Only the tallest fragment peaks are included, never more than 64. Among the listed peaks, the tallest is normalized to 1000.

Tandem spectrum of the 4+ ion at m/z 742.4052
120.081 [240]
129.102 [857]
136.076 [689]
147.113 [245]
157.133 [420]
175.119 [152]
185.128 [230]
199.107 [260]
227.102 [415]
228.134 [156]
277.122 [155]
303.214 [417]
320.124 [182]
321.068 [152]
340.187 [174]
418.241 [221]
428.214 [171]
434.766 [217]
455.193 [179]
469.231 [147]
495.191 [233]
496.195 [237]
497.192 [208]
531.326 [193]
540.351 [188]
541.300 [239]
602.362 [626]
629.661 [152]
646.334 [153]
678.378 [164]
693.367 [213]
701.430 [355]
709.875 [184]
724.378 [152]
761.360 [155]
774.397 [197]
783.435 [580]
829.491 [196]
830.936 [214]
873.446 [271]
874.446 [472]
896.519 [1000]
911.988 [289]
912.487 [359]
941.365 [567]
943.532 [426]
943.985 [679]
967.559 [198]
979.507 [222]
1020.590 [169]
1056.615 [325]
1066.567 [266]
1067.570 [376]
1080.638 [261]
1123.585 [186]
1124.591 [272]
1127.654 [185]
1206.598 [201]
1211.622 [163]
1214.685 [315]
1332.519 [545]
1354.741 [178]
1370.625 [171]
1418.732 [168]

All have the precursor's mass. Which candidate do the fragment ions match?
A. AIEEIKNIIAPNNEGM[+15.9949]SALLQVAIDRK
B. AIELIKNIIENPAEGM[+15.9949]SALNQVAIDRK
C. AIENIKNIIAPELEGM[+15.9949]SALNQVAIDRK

C: AIENIKNIIAPELEGM[+15.9949]SALNQVAIDRK. The number of matched b and y ions is 9 for A, 16 for B and 24 for C.

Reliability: secure, 99%
Annotation:
* 129.102 = y1-H2O
* 147.113 = y1
* 157.133 = a2
* 185.128 = b2
* 199.107 = int(PE-CO)
* 227.102 = int(PE)
* 228.134 = int(NI)
* 303.214 = y2
* 340.187 = int(PEL)
* 418.241 = y3
* 428.214 = b4
* 469.231 = int(PELE)
* 531.326 = y4
* 541.300 = b5
* 602.362 = y5
* 629.661 = y17^3
* 701.430 = y6
* 709.875 = y13^2
* 774.397 = y14^2
* 783.435 = b7
* 829.491 = y7
* 830.936 = y15^2
* 896.519 = b8
* 911.988 = y17-CH4SO^2
* 912.487 = y17-CH4SO^2 13C
* 943.532 = y8
* 943.985 = y17^2
* 979.507 = y18^2
* 1056.615 = y9
* 1080.638 = b10
* 1124.591 = b21-H2O^2
* 1127.654 = y10
* 1214.685 = y11
* 1354.741 = y13-CH4SO
* 1418.732 = y13